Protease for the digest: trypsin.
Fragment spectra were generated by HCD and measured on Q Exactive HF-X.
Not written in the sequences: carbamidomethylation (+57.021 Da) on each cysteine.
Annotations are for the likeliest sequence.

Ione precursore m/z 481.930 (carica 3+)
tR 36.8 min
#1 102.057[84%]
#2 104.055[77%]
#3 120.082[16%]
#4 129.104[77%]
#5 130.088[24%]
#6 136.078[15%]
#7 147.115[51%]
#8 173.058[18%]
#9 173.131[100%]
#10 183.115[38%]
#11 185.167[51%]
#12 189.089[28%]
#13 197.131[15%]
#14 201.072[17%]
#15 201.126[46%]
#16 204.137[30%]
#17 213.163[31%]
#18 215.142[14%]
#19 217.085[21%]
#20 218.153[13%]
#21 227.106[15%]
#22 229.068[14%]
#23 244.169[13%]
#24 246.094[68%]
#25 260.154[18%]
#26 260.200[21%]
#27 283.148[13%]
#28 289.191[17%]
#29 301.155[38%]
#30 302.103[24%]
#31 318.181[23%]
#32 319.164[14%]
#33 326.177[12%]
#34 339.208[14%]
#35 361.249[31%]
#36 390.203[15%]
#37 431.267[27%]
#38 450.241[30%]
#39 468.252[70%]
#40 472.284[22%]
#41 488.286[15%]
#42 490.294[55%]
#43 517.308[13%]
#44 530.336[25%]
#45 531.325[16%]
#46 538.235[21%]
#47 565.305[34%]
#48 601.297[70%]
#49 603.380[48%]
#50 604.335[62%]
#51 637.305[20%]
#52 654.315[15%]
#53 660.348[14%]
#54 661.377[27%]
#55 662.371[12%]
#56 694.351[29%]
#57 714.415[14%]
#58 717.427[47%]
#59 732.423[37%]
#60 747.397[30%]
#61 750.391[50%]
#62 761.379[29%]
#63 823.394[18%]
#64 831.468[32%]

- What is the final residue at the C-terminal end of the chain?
  That is lysine (K).

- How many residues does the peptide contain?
  The peptide has 12 residues.

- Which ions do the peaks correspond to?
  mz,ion
147.115,y1
260.200,y2
361.249,y3
490.294,y4
603.380,y5
732.423,y6
129.104,y1-H2O
130.088,y1-NH3
472.284,y4-H2O
714.415,y6-H2O
339.208,b3-H2O
468.252,b4-H2O
565.305,b5-H2O
694.351,b6-H2O
823.394,b7-H2O
102.057,a1
201.126,a2

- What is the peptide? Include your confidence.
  {"EVKEPEEIETIK": "very strong"}

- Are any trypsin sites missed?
  1, after K3.

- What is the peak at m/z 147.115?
  m/z 147.115 is identified as y1, representing the last residue (K), charge 1+.

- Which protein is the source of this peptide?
  Xaa-Pro peptidase family protein (RAK27_06660, A0AAW9JXH0, Carnobacterium maltaromaticum), residues 128 to 139.